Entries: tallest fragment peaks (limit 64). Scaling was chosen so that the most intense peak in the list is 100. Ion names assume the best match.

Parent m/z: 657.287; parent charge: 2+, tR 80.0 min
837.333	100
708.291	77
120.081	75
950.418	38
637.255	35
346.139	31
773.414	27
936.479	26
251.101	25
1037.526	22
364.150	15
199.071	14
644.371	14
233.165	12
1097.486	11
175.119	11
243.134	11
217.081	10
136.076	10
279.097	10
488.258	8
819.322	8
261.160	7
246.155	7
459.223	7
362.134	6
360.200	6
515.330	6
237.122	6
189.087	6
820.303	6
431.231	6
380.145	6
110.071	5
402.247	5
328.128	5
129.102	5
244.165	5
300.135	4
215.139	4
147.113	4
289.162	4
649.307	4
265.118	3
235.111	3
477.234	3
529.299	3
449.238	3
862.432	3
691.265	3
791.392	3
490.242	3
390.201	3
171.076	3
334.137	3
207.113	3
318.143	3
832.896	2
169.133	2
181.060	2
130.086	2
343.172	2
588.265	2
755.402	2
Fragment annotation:
immonium F: 120.081
y1: 175.119
a2: 189.087
b2-H2O: 199.071
int(LE-CO): 215.139
b2: 217.081
int(FL-CO): 233.165
int(LE): 243.134
y2: 246.155
int(FL): 261.160
y3-NH3: 343.172
b3-H2O: 346.139
y3: 360.200
b3: 364.150
int(FLE): 390.201
a4: 449.238
b4-H2O: 459.223
b4: 477.234
y4: 488.258
b5-H2O: 588.265
y5: 637.255
y6-NH3: 691.265
y6: 708.291
y7-H2O: 819.322
y7-NH3: 820.303
y7: 837.333
y8: 950.418
y9: 1097.486
Likeliest peptide: ESFLEAC(mmts)QNAR
Chance of being right: 99%
Not ruled out: none in contention
Modified residues: methylthio (MMTS) blocking on C7 | Formula: C53H84N16O19S2 | Theoretical neutral mass: 1312.5540 Da | Cleavages seen: 9 of 10 | Precursor neutral mass: 1312.559 Da

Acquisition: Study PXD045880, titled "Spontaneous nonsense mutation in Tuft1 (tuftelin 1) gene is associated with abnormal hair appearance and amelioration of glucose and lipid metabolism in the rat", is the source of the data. The sample was prepared from Rattus norvegicus. Sample details: strain: BXH6 recombinant inbred; material: liver; genotype: wild type. The enzyme used for digestion was trypsin. Instrument: Orbitrap Exploris 480 (fragmentation by HCD).